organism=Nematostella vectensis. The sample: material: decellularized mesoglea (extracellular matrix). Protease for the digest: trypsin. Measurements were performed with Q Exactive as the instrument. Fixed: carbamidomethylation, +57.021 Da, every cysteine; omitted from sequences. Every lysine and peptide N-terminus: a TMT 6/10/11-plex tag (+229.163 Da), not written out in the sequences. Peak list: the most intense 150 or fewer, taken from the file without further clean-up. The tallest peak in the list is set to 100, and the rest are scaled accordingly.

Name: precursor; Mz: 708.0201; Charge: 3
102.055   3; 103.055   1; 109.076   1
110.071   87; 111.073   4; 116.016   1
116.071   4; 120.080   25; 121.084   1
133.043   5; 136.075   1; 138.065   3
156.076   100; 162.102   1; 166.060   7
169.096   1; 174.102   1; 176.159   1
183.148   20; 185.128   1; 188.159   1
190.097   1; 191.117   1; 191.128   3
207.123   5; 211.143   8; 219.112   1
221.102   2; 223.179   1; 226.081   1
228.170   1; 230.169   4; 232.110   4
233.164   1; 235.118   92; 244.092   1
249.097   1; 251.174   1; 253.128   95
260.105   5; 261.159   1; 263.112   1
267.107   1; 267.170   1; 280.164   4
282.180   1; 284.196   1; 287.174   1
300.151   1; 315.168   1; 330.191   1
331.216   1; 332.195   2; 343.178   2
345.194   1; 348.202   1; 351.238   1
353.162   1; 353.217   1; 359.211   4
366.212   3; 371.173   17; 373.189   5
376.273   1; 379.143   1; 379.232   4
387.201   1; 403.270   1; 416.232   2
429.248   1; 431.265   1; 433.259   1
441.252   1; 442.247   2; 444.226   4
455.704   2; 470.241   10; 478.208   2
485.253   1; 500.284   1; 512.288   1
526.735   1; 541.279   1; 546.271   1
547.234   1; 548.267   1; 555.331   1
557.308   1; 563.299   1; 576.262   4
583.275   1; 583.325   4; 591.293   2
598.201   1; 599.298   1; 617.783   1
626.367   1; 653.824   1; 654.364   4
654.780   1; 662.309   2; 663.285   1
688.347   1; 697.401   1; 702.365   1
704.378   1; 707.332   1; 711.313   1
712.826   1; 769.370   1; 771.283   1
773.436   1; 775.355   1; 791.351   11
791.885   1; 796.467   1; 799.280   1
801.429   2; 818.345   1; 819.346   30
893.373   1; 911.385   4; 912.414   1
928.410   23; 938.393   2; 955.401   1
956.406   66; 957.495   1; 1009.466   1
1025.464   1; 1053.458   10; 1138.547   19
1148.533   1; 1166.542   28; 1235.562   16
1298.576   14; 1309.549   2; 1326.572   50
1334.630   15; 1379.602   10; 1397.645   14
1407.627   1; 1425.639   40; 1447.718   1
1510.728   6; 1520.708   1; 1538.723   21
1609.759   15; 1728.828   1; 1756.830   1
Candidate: EGCNEHPICVIAFLPH (0.99)
PTMs: only the fixed ones; Mass error: +2.2 ppm; Intensity explained: 87%; Backbone bonds with an ion: 14 of 15; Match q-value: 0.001; Observed mass: 2121.038 Da; Residues whose order the peaks leave open: N4-E5
Assignments: {"156.076": "y1", "253.128": "y2", "366.212": "y3", "697.401": "y6", "796.467": "y7", "359.211": "b1", "416.232": "b2", "576.262": "b3", "819.346": "b5", "956.406": "b6", "1053.458": "b7", "1166.542": "b8", "1326.572": "b9", "1425.639": "b10", "1538.723": "b11", "1609.759": "b12", "1756.830": "b13", "138.065": "y1-H2O", "235.118": "y2-H2O", "348.202": "y3-H2O", "938.393": "b6-H2O", "1148.533": "b8-H2O", "1309.549": "b9-NH3", "654.780": "b9-H2O²⁺", "1407.627": "b10-H2O", "1520.708": "b11-H2O", "331.216": "a1", "548.267": "a3", "791.351": "a5", "928.410": "a6", "1025.464": "a7", "1138.547": "a8", "1298.576": "a9", "1397.645": "a10", "1510.728": "a11", "1728.828": "a13", "183.148": "int(PI-CO)", "185.128": "int(IA)", "191.117": "int(AF-CO)", "211.143": "int(PI)", "219.112": "int(AF)", "226.081": "int(NE-H2O)", "232.110": "int(CV-CO)", "233.164": "int(FL-CO)", "244.092": "int(NE)", "249.097": "int(EH-H2O)", "260.105": "int(CV)", "261.159": "int(FL)", "267.107": "int(EH)", "284.196": "int(VIA)", "332.195": "int(IAF)", "371.173": "int(PIC)", "373.189": "int(ICV)", "429.248": "int(AFLP)", "431.265": "int(VIAF)", "444.226": "int(CVIA)", "470.241": "int(PICV)", "583.325": "int(PICVI)", "654.364": "int(PICVIA)", "102.055": "imm(E)", "110.071": "imm(H)", "120.080": "imm(F)", "133.043": "imm(C(cam))", "230.169": "whole tag", "111.073": "imm(H) iso1", "121.084": "imm(F) iso1"}